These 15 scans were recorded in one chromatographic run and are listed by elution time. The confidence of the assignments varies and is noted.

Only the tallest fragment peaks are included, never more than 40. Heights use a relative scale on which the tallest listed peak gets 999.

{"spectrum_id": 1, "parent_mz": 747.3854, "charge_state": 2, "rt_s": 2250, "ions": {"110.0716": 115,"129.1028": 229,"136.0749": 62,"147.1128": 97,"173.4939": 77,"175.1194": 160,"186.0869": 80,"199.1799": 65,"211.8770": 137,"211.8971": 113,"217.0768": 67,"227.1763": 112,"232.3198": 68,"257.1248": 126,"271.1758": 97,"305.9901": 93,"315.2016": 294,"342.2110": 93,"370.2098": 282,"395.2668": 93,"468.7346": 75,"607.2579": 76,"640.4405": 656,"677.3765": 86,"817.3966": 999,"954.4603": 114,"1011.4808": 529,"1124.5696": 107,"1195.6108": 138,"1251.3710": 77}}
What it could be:
1. GGAIAIGHPIGC[Carbamidomethyl]SGAR - high, 99%
Formula: C62H104N22O19S
Precursor error: -0.4 ppm
Source protein: Acetyl-CoA acetyltransferase (thlA, Q18AR0)
Position in protein: 341-356
Stretches of unproven order: G1-A3, P9-I10, G11-A15
Fragment annotation: 110.0716 [immonium H]; 175.1194 [y1]; 186.0869 [b3]; 370.2098 [b5]; 468.7346 [y9-H2O++]; 607.2579 [y6]; 677.3765 [b8]; 817.3966 [y8]; 954.4603 [y9]; 1011.4808 [y10]; 1124.5696 [y11]; 1195.6108 [y12]

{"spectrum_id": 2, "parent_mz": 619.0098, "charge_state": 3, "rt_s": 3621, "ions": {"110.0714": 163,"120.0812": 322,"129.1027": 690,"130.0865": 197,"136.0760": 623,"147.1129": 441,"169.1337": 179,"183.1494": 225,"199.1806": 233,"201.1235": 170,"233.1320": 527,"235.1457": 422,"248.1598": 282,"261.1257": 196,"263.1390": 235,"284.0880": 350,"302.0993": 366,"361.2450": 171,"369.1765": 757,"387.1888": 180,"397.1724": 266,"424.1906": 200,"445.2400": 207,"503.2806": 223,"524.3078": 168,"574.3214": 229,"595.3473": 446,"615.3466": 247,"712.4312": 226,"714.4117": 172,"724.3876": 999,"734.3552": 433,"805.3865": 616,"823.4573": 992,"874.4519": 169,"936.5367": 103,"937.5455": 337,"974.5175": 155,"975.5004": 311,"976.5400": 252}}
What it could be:
1. KVAVIGSGPAGLAC[Carbamidomethyl]AGDLAK - fairly high, 90%
Formula: C80H139N23O25S
Precursor error: +2.3 ppm
Source protein: Glutamate synthase (aspB1, Q18C58)
Position in protein: 141-160
Stretches of unproven order: K1-G8, P9-A10, G16-A19
Fragment annotation: 129.1027 [y1-H2O]; 130.0865 [y1-NH3]; 147.1129 [y1]; 201.1235 [y2-NH3]; 503.2806 [y5]; 574.3214 [y6]; 712.4312 [b8]; 734.3552 [y7]; 805.3865 [y8]; 937.5455 [b11]; 975.5004 [y10]

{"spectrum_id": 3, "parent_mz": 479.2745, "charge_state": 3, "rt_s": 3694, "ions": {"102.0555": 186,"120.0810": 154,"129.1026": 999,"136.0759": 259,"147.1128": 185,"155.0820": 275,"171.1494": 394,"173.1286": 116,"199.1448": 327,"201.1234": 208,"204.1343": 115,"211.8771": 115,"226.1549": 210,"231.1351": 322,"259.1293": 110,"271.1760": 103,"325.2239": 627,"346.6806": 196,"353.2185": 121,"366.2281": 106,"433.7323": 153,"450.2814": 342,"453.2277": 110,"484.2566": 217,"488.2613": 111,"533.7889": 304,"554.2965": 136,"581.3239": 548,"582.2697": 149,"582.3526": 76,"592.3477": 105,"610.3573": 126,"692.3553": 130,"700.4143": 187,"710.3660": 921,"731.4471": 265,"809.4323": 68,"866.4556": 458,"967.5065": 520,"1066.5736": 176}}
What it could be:
1. [Carbamyl]-KVVVTGVEMFRK - medium, 80%
2. K[Carbamyl]VVVTGVEMFRK - very low, 5%
3. something else - very low, 15%
Too few site-determining ions to place the modification firmly.
Source protein: Elongation factor Tu (tuf1, Q18CE4)
Position in protein: 256-267
Fragment annotation (best match): 102.0555 [immonium E]; 120.0810 [immonium F]; 129.1026 [y1-H2O]; 147.1128 [y1]; 171.1494 [internal VV-CO]; 173.1286 [internal VT-CO]; 199.1448 [internal VV]; 201.1234 [internal VT]; 226.1549 [b4-H2O++]; 271.1760 [b2]; 346.6806 [y5-H2O++]; 353.2185 [b3-NH3]; 433.7323 [y7++]; 450.2814 [y3]; 484.2566 [y8++]; 533.7889 [y9++]; 581.3239 [y4]; 610.3573 [b6-NH3]; 692.3553 [y5-H2O]; 710.3660 [y5]; 809.4323 [y6]; 866.4556 [y7]; 967.5065 [y8]; 1066.5736 [y9]

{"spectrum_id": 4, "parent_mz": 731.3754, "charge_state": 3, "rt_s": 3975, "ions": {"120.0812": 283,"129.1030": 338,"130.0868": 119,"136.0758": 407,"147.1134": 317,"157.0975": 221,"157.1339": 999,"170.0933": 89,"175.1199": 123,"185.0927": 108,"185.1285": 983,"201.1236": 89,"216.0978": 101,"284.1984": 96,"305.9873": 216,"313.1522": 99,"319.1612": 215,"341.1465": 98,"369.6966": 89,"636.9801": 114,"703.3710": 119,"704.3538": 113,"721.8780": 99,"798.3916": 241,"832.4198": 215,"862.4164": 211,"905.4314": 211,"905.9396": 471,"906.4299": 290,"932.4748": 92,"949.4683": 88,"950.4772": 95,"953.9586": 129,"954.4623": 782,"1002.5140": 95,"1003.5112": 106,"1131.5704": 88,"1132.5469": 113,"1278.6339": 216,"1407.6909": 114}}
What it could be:
1. AIVPSGASTGAFEAVELRDGDK via the M+2 peak - fairly high, 90%
Formula: C94H152N26O34
Source protein: Enolase (eno, Q181T5)
Position in protein: 35-56
Stretches of unproven order: A1-I2, S5-A11, A14-V15, L17-D19, G20-D21
Fragment annotation: 120.0812 [immonium F]; 129.1030 [y1-H2O]; 130.0868 [y1-NH3]; 147.1134 [y1]; 157.0975 [internal PS-CO]; 157.1339 [a2]; 185.0927 [internal PS]; 185.1285 [b2]; 216.0978 [internal SGA]; 284.1984 [b3]; 313.1522 [internal PSGA]; 319.1612 [y3]; 703.3710 [y6]; 832.4198 [y7]; 905.4314 [y18++]; 905.9396 [y18++ isotope]; 953.9586 [y19++]; 954.4623 [y19++ isotope]; 1002.5140 [y9]; 1003.5112 [y20++]; 1131.5704 [y10]; 1278.6339 [y11]

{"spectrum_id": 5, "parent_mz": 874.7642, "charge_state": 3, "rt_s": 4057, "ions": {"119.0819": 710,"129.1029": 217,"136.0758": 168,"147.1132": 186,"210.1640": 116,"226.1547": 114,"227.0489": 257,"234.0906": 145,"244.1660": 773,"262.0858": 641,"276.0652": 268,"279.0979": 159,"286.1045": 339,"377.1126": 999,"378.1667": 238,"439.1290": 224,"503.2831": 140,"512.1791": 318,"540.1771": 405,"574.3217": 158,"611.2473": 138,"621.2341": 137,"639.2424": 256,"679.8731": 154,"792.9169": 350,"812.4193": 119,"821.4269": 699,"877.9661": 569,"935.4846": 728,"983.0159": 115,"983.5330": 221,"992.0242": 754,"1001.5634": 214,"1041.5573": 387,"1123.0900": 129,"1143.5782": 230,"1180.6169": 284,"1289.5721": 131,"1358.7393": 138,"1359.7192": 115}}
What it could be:
1. TC[Carbamidomethyl]DYVIDLGPEGGDKGGTIVATGTPK via the M+1 peak - high, 99%
Formula: C112H181N29O41S
Source protein: UvrABC system protein A (uvrA, Q180Q9)
Position in protein: 897-922
Stretches of unproven order: T1-C2, P10-E11, G12-K15, G16-V20, T22-T24
Fragment annotation: 129.1029 [y1-H2O]; 136.0758 [immonium Y]; 147.1132 [y1]; 226.1547 [y2-H2O]; 234.0906 [a2]; 244.1660 [y2]; 262.0858 [b2]; 276.0652 [internal C[Carbamidomethyl]D]; 279.0979 [internal DY]; 377.1126 [b3]; 378.1667 [internal DYV]; 439.1290 [internal C[Carbamidomethyl]DY]; 503.2831 [y5]; 512.1791 [a4]; 540.1771 [b4]; 574.3217 [y6]; 611.2473 [a5]; 621.2341 [b5-H2O]; 639.2424 [b5]; 679.8731 [y15++]; 792.9169 [y17++]; 812.4193 [y18-H2O++]; 821.4269 [y18++]; 877.9661 [y19++]; 935.4846 [y20++]; 983.0159 [y21-H2O++]; 992.0242 [y21++]; 1001.5634 [y11]; 1041.5573 [y22++]; 1123.0900 [y23++]; 1358.7393 [y15]

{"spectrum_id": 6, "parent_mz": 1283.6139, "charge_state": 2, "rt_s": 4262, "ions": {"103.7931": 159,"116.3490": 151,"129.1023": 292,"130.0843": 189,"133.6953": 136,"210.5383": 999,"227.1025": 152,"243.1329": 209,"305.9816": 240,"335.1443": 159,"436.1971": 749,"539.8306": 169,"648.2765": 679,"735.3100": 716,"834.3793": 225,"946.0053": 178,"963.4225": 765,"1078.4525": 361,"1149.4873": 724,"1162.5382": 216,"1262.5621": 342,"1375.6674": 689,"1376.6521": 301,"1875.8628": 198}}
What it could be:
1. IEFGKDSEGNIILADEVSPDTC[Carbamidomethyl]R via the M+1 peak - high, 98%
Formula: C108H173N29O41S
Source protein: Phosphoribosylaminoimidazole-succinocarboxamide synthase (purC, Q18CV5)
Position in protein: 174-196
Stretches of unproven order: I1-E2, F3-D6, S7-G9, N10-I11, D15-E16, P19-D20, C22-R23
Fragment annotation: 243.1329 [b2]; 335.1443 [y2]; 436.1971 [y3]; 648.2765 [y5]; 735.3100 [y6]; 834.3793 [y7]; 963.4225 [b9]; 1078.4525 [y9]; 1149.4873 [y10]; 1262.5621 [y11]; 1375.6674 [y12]; 1875.8628 [y17]

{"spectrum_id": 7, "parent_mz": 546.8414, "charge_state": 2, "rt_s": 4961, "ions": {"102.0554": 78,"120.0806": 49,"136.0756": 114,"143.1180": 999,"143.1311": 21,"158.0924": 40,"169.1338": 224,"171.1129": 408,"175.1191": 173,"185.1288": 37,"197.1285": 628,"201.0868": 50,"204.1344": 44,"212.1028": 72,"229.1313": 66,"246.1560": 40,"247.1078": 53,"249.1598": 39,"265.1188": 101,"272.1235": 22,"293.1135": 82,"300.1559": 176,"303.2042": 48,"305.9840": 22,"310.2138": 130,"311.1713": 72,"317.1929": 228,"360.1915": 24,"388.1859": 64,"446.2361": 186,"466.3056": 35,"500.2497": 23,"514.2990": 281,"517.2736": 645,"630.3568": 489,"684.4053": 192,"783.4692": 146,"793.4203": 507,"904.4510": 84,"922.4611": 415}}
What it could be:
1. [Delta:H(2)C(2)]-LGIVGLPNVGK - fairly high, 85%
2. something else - very low, 15%
Precursor error: -1.9 ppm
Source protein: Ribosome-binding ATPase YchF (ychF, Q182Z7)
Position in protein: 3-13
Stretches of unproven order: L1-G2, P7-N8, G10-K11
Fragment annotation: 169.1338 [a2]; 197.1285 [b2]; 204.1344 [y2]; 303.2042 [y3]; 310.2138 [b3]; 311.1713 [internal PNV]; 466.3056 [b5]; 514.2990 [y5]; 684.4053 [y7]; 783.4692 [y8]

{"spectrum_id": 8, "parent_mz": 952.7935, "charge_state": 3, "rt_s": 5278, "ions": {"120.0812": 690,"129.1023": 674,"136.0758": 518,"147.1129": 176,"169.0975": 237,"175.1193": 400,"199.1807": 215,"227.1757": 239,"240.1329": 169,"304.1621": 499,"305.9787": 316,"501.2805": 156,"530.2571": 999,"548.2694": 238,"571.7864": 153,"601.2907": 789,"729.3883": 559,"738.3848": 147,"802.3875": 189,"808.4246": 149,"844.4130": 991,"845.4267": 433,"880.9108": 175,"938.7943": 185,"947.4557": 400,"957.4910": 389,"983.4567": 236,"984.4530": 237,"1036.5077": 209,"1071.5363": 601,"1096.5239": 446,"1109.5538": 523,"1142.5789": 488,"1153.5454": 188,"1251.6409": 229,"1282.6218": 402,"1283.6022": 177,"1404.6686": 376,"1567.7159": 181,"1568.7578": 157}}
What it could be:
1. [Carbamyl]-TLYDRYQLGEAVDFANIDKAPEER - fairly high, 90%
Formula: C125H190N34O43
Precursor error: -4.9 ppm
Source protein: Elongation factor Tu (tuf1, Q18CE4)
Position in protein: 35-58
Stretches of unproven order: T1-Q7, A11-V12, P21-E22
Fragment annotation: 120.0812 [immonium F]; 136.0758 [immonium Y]; 169.0975 [internal AP]; 175.1193 [y1]; 240.1329 [b2-H2O]; 304.1621 [y2]; 530.2571 [y4]; 571.7864 [y10++]; 601.2907 [y5]; 729.3883 [y6]; 844.4130 [y7]; 880.9108 [y16++]; 957.4910 [y8]; 983.4567 [b7]; 984.4530 [b7 isotope]; 1071.5363 [y9]; 1096.5239 [b8]; 1142.5789 [y10]; 1153.5454 [b9]; 1282.6218 [b10]; 1404.6686 [y12]; 1567.7159 [b13]

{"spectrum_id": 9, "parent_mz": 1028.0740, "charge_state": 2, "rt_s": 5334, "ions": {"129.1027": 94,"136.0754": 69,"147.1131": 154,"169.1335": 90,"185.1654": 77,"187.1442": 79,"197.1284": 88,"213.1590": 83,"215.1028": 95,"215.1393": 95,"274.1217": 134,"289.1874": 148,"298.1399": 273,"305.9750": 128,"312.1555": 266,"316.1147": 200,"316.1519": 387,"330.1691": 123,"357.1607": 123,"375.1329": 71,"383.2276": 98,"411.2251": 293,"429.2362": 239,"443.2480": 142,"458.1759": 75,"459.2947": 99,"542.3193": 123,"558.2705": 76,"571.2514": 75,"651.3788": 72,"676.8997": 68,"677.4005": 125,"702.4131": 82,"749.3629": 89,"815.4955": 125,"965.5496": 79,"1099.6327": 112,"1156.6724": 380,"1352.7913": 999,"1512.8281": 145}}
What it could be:
1. VDTILC[Carbamidomethyl]PVGGGGIISGVAVAAK via the M+1 peak - high, 99%
Formula: C90H156N24O28S
Source protein: L-threonine dehydratase catabolic TdcB (tdcB, Q182J9)
Position in protein: 172-193
Stretches of unproven order: V1-D2, P7-V8, G9-I13, S15-V17, A18-V19
Fragment annotation: 129.1027 [y1-H2O]; 147.1131 [y1]; 169.1335 [internal PV-CO]; 187.1442 [internal TI-CO]; 197.1284 [internal PV]; 215.1028 [b2]; 215.1393 [internal TI]; 274.1217 [internal LC[Carbamidomethyl]]; 289.1874 [y3]; 298.1399 [b3-H2O]; 312.1555 [internal DTI-H2O]; 316.1519 [b3]; 330.1691 [internal DTI]; 357.1607 [internal C[Carbamidomethyl]PV]; 411.2251 [b4-H2O]; 429.2362 [b4]; 443.2480 [internal DTIL]; 459.2947 [y5]; 542.3193 [b5]; 676.8997 [y16++]; 677.4005 [y16++ isotope]; 702.4131 [y8]; 815.4955 [y9]; 1156.6724 [y14]; 1352.7913 [y16]; 1512.8281 [y17]

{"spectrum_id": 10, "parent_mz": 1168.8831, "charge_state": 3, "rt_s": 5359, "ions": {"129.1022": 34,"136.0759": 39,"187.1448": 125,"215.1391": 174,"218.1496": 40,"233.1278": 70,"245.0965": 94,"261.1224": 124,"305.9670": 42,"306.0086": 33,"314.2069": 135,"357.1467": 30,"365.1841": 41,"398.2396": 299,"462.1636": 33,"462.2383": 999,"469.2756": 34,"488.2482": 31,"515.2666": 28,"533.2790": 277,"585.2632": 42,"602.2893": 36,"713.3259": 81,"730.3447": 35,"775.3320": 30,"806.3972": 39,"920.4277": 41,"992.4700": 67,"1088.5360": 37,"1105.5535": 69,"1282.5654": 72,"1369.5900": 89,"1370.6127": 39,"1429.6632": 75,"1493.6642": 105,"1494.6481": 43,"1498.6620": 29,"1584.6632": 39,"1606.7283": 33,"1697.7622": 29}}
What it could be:
1. TIVFNTNSDILDGSETVISGASC[Carbamidomethyl]TTNC[Carbamidomethyl]LAPM[Oxidation]AK via the M+1 peak - fairly high, 90%
Formula: C145H239N39O55S3
Source protein: Glyceraldehyde-3-phosphate dehydrogenase (gapA, Q181T9)
Position in protein: 129-161
Stretches of unproven order: T1-I2, F4-D9, L11-V17, S19-A21, C23-T25, C27-L28, A32-K33
Fragment annotation: 129.1022 [y1-H2O]; 187.1448 [a2]; 215.1391 [b2]; 218.1496 [y2]; 245.0965 [internal PM[Oxidation]]; 314.2069 [b3]; 365.1841 [y3]; 398.2396 [y4-CH4SO]; 462.2383 [y4]; 469.2756 [y5-CH4SO]; 533.2790 [y5]; 806.3972 [y7]; 920.4277 [y8]; 992.4700 [b9]; 1088.5360 [b10-NH3]; 1105.5535 [b10]; 1282.5654 [y11]; 1369.5900 [y12]; 1584.6632 [y15]; 1697.7622 [y16]

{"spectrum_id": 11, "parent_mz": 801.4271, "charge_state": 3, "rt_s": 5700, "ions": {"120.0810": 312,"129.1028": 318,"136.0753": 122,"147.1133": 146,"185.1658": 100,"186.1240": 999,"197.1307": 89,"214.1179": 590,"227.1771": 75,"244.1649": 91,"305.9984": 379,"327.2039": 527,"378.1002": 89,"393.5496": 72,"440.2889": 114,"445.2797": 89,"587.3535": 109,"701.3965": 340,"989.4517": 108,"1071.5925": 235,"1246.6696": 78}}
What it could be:
1. NVILLDDM[Oxidation]IDTAGTIVNAANALK via the M+1 peak - fairly high, 90%
Formula: C103H177N27O36S
Source protein: Ribose-phosphate pyrophosphokinase (prs, Q181B3)
Position in protein: 219-241
Stretches of unproven order: N1-V2, L5-V16, N20-L22
Fragment annotation: 129.1028 [y1-H2O]; 147.1133 [y1]; 186.1240 [a2]; 214.1179 [b2]; 227.1771 [internal IL]; 327.2039 [b3]; 378.1002 [internal DDM[Oxidation]]; 440.2889 [b4]; 445.2797 [y4]; 587.3535 [y6]; 701.3965 [y7]

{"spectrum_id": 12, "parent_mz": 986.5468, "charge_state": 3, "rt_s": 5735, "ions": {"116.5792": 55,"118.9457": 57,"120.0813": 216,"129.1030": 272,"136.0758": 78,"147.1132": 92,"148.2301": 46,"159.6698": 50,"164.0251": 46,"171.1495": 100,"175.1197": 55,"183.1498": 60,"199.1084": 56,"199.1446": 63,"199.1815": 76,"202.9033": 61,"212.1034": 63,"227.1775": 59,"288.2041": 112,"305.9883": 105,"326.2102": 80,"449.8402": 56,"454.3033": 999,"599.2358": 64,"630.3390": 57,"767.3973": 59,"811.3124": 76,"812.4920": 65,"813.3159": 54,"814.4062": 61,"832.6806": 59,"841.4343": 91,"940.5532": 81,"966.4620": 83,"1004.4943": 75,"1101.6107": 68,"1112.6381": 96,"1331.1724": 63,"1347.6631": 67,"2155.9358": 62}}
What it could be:
1. VVQTEDITVNYDKLLIATGASSAIPPIK via the M+1 peak - low, 60%
2. something else - low, 40%
Fragment annotation: 129.1030 [y1-H2O]; 136.0758 [immonium Y]; 147.1132 [y1]; 171.1495 [a2]; 199.1446 [b2]; 199.1815 [internal LL-CO]; 227.1775 [internal LL]; 454.3033 [y4]; 767.3973 [b7-H2O]; 812.4920 [y8]; 940.5532 [y10]; 1112.6381 [y12]

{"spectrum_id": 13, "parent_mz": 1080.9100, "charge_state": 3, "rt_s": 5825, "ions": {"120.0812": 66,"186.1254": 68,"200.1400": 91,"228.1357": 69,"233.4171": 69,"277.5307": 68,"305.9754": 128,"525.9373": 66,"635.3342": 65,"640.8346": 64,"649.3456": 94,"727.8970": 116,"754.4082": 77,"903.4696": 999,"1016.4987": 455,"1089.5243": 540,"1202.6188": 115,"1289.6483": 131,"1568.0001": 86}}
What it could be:
1. NLATGKEVNIGEAVGIIAAQSIGEPGTQLTMR via the M+2 peak - low, 60%
2. something else - low, 40%
Fragment annotation: 186.1254 [internal GK]; 200.1400 [a2]; 228.1357 [b2]; 640.8346 [b13-NH3++]; 649.3456 [b13++]; 903.4696 [y8]; 1089.5243 [y10]; 1202.6188 [y11]; 1289.6483 [y12]

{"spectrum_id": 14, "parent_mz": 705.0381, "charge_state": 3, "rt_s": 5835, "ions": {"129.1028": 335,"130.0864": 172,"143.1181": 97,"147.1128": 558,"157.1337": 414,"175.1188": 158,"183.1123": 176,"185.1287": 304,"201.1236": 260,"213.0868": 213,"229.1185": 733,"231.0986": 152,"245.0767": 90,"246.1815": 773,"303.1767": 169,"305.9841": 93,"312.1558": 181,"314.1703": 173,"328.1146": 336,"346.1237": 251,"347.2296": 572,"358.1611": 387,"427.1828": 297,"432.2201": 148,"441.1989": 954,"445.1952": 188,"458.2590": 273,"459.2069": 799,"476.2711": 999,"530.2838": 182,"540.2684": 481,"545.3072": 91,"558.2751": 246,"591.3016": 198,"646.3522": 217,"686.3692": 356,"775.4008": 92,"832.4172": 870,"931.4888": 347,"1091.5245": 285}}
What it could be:
1. ALEVGIDPILC[Carbamidomethyl]VGETLEQR via the M+1 peak - high, 99%
Formula: C91H154N24O31S
Source protein: Triosephosphate isomerase (tpi, Q181T6)
Position in protein: 115-133
Stretches of unproven order: A1-L2, V4-L10
Fragment annotation: 157.1337 [a2]; 175.1188 [y1]; 185.1287 [b2]; 303.1767 [y2]; 314.1703 [b3]; 432.2201 [y3]; 545.3072 [y4]; 646.3522 [y5]; 775.4008 [y6]; 832.4172 [y7]; 931.4888 [y8]; 1091.5245 [y9]

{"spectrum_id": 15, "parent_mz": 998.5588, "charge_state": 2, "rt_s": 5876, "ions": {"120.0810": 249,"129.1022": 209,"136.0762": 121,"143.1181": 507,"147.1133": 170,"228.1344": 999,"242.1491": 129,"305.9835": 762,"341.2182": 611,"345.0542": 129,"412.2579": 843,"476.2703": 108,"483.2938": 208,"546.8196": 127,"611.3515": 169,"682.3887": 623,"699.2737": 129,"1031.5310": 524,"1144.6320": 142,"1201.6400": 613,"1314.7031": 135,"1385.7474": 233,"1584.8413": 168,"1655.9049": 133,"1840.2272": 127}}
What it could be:
1. [Carbamidomethyl]-IGIAAQALGLAQGALDETVK - medium, 75%
2. something else - very low, 25%
Fragment annotation: 129.1022 [y1-H2O]; 143.1181 [a1]; 147.1133 [y1]; 228.1344 [b2]; 242.1491 [internal GIA]; 341.2182 [b3]; 412.2579 [b4]; 476.2703 [y4]; 483.2938 [b5]; 611.3515 [b6]; 682.3887 [b7]; 1031.5310 [y10]; 1144.6320 [y11]; 1201.6400 [y12]; 1314.7031 [y13]; 1385.7474 [y14]; 1584.8413 [y16]; 1655.9049 [y17]

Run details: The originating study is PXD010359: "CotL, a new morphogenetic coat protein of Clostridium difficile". This sample is of Clostridioides difficile 630 origin. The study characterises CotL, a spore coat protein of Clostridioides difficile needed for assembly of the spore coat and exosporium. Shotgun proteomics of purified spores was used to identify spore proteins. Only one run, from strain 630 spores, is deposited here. The sample: strain: 630; material: spores; extract: total spore proteins, urea 8 M. Proteins were cut into peptides with trypsin. Tandem mass spectra were obtained on Q Exactive HF by means of HCD fragmentation.